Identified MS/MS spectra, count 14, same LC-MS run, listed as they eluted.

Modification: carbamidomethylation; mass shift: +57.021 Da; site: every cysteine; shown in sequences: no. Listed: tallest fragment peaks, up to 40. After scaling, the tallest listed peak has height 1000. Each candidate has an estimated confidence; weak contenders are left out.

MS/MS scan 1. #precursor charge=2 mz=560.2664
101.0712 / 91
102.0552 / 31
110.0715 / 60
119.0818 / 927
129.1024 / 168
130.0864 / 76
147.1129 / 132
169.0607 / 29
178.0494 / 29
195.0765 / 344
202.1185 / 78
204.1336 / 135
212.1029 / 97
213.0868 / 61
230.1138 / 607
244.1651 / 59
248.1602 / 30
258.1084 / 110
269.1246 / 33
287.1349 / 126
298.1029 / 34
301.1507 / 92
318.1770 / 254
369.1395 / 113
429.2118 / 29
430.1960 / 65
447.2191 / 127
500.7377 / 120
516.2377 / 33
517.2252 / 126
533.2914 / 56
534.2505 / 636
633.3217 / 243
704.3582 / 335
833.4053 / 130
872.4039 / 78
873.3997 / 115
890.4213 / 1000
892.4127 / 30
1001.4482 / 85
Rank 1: TQGEAVSENGK
Chance of being right: 0.99
Bond coverage: 9 of 10; Residues the ladder does not order: T1-Q2
Labelled peaks: 147.1129: y1, 204.1336: y2, 318.1770: y3, 447.2191: y4, 534.2505: y5, 633.3217: y6, 704.3582: y7, 833.4053: y8, 890.4213: y9, 230.1138: b2, 287.1349: b3, 129.1024: y1-H2O, 130.0864: y1-NH3, 301.1507: y3-NH3, 429.2118: y4-H2O, 430.1960: y4-NH3, 516.2377: y5-H2O, 517.2252: y5-NH3, 872.4039: y9-H2O, 873.3997: y9-NH3, 1001.4482: y10-NH3, 500.7377: y10-H2O^2, 212.1029: b2-H2O, 213.0868: b2-NH3, 269.1246: b3-H2O, 202.1185: a2, 258.1084: GEA internal, 101.0712: imm(Q), 102.0552: imm(E)

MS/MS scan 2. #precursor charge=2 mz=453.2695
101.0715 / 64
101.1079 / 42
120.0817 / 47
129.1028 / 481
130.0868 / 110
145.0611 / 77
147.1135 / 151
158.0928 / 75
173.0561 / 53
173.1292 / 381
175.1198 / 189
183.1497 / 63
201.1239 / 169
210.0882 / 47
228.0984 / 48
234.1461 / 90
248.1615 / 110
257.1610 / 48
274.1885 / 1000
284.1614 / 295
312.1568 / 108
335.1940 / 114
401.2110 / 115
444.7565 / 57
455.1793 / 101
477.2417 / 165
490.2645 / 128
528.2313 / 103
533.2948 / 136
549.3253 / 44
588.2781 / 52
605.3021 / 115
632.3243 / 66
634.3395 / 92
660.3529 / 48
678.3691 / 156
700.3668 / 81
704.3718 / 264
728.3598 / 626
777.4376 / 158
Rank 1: KVETITSK
Chance of being right: 0.99
Bond coverage: 6 of 7; Residues the ladder does not order: T4-I5
Labelled peaks: 147.1135: y1, 234.1461: y2, 335.1940: y3, 549.3253: y5, 678.3691: y6, 777.4376: y7, 129.1028: y1-H2O, 130.0868: y1-NH3, 660.3529: y6-H2O, 101.1079: a1, 444.7565: p-NH3^2

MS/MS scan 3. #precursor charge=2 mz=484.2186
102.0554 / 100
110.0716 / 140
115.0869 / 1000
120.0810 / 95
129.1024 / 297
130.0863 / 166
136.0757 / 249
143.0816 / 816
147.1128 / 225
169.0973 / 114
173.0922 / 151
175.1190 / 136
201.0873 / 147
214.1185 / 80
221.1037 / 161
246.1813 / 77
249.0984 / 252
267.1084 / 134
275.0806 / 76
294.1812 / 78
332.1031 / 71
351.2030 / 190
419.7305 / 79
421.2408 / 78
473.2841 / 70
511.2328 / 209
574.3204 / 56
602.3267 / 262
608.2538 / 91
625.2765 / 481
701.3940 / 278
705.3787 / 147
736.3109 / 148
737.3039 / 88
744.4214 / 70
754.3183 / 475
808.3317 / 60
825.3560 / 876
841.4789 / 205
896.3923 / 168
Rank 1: AAAENCGFK
Chance of being right: 0.99
Bond coverage: 8 of 8; Residues the ladder does not order: none
Labelled peaks: 147.1128: y1, 294.1812: y2, 351.2030: y3, 511.2328: y4, 625.2765: y5, 754.3183: y6, 825.3560: y7, 896.3923: y8, 143.0816: b2, 214.1185: b3, 129.1024: y1-H2O, 130.0863: y1-NH3, 608.2538: y5-NH3, 736.3109: y6-H2O, 808.3317: y7-NH3, 115.0869: a2, 173.0922: AE-CO internal, 201.0873: AE internal, 275.0806: NC internal, 332.1031: NCG internal, 102.0554: imm(E), 120.0810: imm(F)

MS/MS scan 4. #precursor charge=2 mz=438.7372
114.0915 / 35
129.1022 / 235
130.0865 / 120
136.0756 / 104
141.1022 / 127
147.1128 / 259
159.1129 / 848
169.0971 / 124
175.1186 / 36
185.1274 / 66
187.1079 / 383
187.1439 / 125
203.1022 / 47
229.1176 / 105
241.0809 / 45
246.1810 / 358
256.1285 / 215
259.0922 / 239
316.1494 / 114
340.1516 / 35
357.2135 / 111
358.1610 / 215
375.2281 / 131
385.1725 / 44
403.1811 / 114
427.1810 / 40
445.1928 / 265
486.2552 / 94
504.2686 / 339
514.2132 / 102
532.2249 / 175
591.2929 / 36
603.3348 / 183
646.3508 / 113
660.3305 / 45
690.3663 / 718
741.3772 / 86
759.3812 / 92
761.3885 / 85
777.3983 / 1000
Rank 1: VSSVEEVK
Chance of being right: 0.99
Bond coverage: 7 of 7; Residues the ladder does not order: none
Labelled peaks: 147.1128: y1, 246.1810: y2, 375.2281: y3, 504.2686: y4, 603.3348: y5, 690.3663: y6, 777.3983: y7, 187.1079: b2, 129.1022: y1-H2O, 130.0865: y1-NH3, 357.2135: y3-H2O, 486.2552: y4-H2O, 759.3812: y7-H2O, 169.0971: b2-H2O, 256.1285: b3-H2O, 159.1129: a2, 229.1176: VE internal, 241.0809: EE-H2O internal, 259.0922: EE internal, 316.1494: SVE internal, 340.1516: VEE-H2O internal, 358.1610: VEE internal, 403.1811: SSVE internal, 445.1928: SVEE internal

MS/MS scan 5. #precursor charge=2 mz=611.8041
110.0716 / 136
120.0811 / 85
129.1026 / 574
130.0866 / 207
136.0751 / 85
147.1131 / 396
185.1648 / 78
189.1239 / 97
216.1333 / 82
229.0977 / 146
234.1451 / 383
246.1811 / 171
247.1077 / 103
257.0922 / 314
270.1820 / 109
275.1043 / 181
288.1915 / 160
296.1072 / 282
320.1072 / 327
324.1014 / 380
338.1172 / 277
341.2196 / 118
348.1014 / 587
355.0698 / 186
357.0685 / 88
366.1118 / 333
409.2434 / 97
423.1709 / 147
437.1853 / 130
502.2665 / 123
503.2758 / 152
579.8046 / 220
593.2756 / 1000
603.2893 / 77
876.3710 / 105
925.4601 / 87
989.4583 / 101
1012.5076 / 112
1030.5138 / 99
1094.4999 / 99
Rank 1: KGDM[Oxidation]LEEGISK
Chance of being right: 0.90
Bond coverage: 4 of 10; Residues the ladder does not order: G2-G8
Labelled peaks: 147.1131: y1, 234.1451: y2, 1094.4999: y10, 876.3710: b8, 989.4583: b9, 129.1026: y1-H2O, 130.0866: y1-NH3, 216.1333: y2-H2O, 925.4601: b9-CH4SO, 579.8046: p-CH4SO^2, 603.2893: p-NH3^2

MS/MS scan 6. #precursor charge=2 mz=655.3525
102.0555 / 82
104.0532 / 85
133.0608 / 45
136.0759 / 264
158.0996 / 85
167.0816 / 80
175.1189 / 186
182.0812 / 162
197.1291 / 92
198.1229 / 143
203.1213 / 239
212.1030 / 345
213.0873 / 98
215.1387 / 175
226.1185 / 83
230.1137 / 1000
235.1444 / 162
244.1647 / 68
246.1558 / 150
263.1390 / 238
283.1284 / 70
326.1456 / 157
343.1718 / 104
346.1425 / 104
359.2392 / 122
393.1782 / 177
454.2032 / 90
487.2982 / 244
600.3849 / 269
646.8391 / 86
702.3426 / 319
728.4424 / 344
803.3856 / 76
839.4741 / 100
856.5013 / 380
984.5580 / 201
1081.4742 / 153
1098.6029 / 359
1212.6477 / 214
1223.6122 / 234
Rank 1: PNNQQQIQLAR
Chance of being right: 0.99
Bond coverage: 10 of 10; Residues the ladder does not order: none
Labelled peaks: 175.1189: y1, 246.1558: y2, 359.2392: y3, 487.2982: y4, 600.3849: y5, 728.4424: y6, 856.5013: y7, 984.5580: y8, 1098.6029: y9, 1212.6477: y10, 212.1030: b2, 326.1456: b3, 454.2032: b4, 839.4741: y7-NH3, 646.8391: p-NH3^2

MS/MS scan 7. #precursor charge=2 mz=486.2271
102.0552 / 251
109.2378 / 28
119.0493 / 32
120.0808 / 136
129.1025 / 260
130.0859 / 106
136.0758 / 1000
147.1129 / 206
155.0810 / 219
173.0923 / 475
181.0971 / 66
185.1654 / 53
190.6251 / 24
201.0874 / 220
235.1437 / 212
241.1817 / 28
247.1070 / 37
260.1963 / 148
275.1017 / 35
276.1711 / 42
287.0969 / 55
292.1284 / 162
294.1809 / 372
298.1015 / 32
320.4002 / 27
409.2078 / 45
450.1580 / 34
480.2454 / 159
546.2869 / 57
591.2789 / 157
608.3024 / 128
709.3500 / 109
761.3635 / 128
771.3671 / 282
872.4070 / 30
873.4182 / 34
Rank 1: AEYQADFK
Chance of being right: 0.99
Bond coverage: 6 of 7; Residues the ladder does not order: A1-E2
Labelled peaks: 147.1129: y1, 294.1809: y2, 409.2078: y3, 480.2454: y4, 608.3024: y5, 771.3671: y6, 201.0874: b2, 129.1025: y1-H2O, 130.0859: y1-NH3, 276.1711: y2-H2O, 591.2789: y5-NH3, 173.0923: a2, 292.1284: YQ internal, 102.0552: imm(E), 120.0808: imm(F), 136.0758: imm(Y)

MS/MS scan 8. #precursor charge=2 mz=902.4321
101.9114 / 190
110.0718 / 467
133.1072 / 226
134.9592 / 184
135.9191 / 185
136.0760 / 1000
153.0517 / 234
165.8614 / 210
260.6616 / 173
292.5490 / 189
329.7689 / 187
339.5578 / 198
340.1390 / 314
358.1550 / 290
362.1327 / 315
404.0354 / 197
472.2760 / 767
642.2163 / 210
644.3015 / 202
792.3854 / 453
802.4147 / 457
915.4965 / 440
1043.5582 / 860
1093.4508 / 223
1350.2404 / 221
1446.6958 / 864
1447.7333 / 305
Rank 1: GYHGNTMGALAATGQAQR
Chance of being right: 0.90
Bond coverage: 5 of 17; Residues the ladder does not order: G1-Y2, G4-M7, G8-A9, A11-R18
Labelled peaks: 802.4147: y8, 915.4965: y9, 1043.5582: y11, 1446.6958: y15, 792.3854: y16^2, 358.1550: b3, 340.1390: b3-H2O, 110.0718: imm(H), 136.0760: imm(Y)

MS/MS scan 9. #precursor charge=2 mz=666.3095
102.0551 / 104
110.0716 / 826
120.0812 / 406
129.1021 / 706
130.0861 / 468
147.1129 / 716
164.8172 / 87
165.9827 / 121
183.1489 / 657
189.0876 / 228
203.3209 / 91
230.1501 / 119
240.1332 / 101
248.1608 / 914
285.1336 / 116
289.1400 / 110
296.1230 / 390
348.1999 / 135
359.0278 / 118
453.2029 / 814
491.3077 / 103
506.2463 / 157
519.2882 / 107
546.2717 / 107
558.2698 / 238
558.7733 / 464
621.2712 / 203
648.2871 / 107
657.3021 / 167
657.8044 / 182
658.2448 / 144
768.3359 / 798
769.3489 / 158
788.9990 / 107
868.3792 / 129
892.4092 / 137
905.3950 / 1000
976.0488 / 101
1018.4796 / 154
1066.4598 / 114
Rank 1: ESPIHFDEETK
Chance of being right: 0.99
Bond coverage: 8 of 10; Residues the ladder does not order: E1-S2
Labelled peaks: 147.1129: y1, 248.1608: y2, 506.2463: y4, 621.2712: y5, 768.3359: y6, 905.3950: y7, 453.2029: y7^2, 1018.4796: y8, 558.2698: y9^2, 129.1021: y1-H2O, 130.0861: y1-NH3, 230.1501: y2-H2O, 296.1230: b3-H2O, 546.2717: b5-H2O, 1066.4598: b9-H2O, 102.0551: a1, 189.0876: a2, 657.3021: p-H2O^2, 657.8044: p-NH3^2, 285.1336: HF internal, 348.1999: PIH internal, 110.0716: imm(H), 120.0812: imm(F)

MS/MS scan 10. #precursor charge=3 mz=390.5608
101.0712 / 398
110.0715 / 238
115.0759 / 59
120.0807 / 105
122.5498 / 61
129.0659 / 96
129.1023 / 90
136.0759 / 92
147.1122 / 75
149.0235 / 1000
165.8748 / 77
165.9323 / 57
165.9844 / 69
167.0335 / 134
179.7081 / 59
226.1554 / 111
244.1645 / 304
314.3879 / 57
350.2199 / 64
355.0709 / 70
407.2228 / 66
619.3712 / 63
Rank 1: GAATHLVIYPK
Chance of being right: 0.99
Bond coverage: 5 of 10; Residues the ladder does not order: G1-A2, A3-L6, V7-I8
Labelled peaks: 147.1122: y1, 244.1645: y2, 407.2228: y3, 619.3712: y5, 129.0659: b2, 129.1023: y1-H2O, 226.1554: y2-H2O, 101.0712: a2, 350.2199: HLV internal, 110.0715: imm(H), 136.0759: imm(Y)

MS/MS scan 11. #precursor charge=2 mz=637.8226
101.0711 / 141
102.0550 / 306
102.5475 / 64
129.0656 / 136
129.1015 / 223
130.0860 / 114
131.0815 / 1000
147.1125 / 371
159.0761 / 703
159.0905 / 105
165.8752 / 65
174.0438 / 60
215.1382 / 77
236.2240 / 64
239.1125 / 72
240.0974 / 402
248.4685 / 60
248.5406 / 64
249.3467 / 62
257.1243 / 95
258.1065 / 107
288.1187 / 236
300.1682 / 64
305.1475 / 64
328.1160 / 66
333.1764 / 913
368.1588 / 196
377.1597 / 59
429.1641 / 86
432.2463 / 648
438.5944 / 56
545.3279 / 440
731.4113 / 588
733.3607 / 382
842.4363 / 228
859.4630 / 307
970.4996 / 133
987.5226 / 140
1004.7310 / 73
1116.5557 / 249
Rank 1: SAEQQWLVGEK
Chance of being right: 0.99
Bond coverage: 8 of 10; Residues the ladder does not order: S1-A2, G9-E10
Labelled peaks: 147.1125: y1, 333.1764: y3, 432.2463: y4, 545.3279: y5, 731.4113: y6, 859.4630: y7, 987.5226: y8, 159.0761: b2, 288.1187: b3, 129.1015: y1-H2O, 130.0860: y1-NH3, 842.4363: y7-NH3, 970.4996: y8-NH3, 131.0815: a2, 240.0974: EQ-H2O internal, 257.1243: QQ internal, 258.1065: EQ internal, 300.1682: WL internal, 101.0711: imm(Q), 102.0550: imm(E), 159.0905: imm(W)

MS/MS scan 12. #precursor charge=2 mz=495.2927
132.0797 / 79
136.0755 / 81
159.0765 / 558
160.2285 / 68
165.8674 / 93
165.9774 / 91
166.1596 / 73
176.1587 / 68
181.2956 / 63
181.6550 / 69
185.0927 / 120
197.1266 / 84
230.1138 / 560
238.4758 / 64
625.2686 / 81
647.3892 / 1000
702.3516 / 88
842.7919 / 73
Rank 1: TGAIPVLYR
Chance of being right: 0.90
Bond coverage: 3 of 8; Residues the ladder does not order: T1-G2, P5-R9
Labelled peaks: 647.3892: y5, 159.0765: b2, 230.1138: b3, 197.1266: PV internal, 136.0755: imm(Y)

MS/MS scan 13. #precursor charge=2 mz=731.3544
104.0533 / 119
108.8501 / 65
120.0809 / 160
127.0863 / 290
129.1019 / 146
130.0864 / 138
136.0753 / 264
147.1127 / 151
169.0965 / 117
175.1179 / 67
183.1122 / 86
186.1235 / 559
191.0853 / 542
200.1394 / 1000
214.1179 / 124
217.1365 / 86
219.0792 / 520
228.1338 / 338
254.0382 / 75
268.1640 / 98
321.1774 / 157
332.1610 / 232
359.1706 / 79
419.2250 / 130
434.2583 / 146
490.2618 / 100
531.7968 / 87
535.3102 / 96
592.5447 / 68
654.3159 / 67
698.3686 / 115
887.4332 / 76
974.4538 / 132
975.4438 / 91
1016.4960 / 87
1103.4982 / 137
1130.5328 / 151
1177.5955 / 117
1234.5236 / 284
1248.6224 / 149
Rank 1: M[Oxidation]ALNGNFYTLSSK
Chance of being right: 0.99
Bond coverage: 8 of 12; Residues the ladder does not order: M1-A2, G5-F7
Labelled peaks: 147.1127: y1, 321.1774: y3, 434.2583: y4, 535.3102: y5, 698.3686: y6, 1016.4960: y9, 1130.5328: y10, 219.0792: b2, 332.1610: b3, 129.1019: y1-H2O, 130.0864: y1-NH3, 268.1640: b3-CH4SO, 191.0853: a2, 104.0533: imm(M), 120.0809: imm(F), 136.0753: imm(Y)
Looks chimeric with: NLMESSFYASGQK [z=2] - 228.1338: b2, 359.1706: b3, 419.2250: y4, 490.2618: y5, 974.4538: y9, 1103.4982: y10

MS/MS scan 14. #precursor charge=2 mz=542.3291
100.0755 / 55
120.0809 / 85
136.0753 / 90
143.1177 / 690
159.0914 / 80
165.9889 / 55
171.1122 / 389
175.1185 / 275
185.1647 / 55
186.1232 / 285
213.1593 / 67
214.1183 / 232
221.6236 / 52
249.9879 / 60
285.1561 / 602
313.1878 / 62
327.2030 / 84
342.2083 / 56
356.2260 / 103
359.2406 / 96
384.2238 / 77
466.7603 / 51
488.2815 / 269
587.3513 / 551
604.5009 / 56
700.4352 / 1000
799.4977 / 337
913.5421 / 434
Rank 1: AVNVIVEIAR
Chance of being right: 0.99
Bond coverage: 7 of 9; Residues the ladder does not order: A1-V2, I8-A9
Labelled peaks: 175.1185: y1, 359.2406: y3, 488.2815: y4, 587.3513: y5, 700.4352: y6, 799.4977: y7, 913.5421: y8, 171.1122: b2, 285.1561: b3, 384.2238: b4, 342.2083: y3-NH3, 143.1177: a2, 356.2260: a4, 185.1647: VI-CO internal, 186.1232: VN-CO internal, 213.1593: VI internal, 214.1183: VN internal, 313.1878: VNV internal, 327.2030: NVI internal

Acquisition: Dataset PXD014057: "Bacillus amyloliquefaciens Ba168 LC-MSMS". Material from Bacillus amyloliquefaciens was analysed. Shotgun proteomic profiling of the secreted proteins of the biocontrol strain Bacillus amyloliquefaciens Ba168 to identify antimicrobial proteins active against apple blue mold (Penicillium expansum). A single culture supernatant protein sample was analysed; no comparative groups. Sample details: strain: Ba168 (CGMCC 6462); material: culture supernatant proteins; medium: inorganic nitrogen medium (glucose, ammonium sulfate); time: 72 h; extract: ammonium sulfate precipitate, tryptic digest. The enzyme used for digestion was trypsin. Spectra from Q Exactive.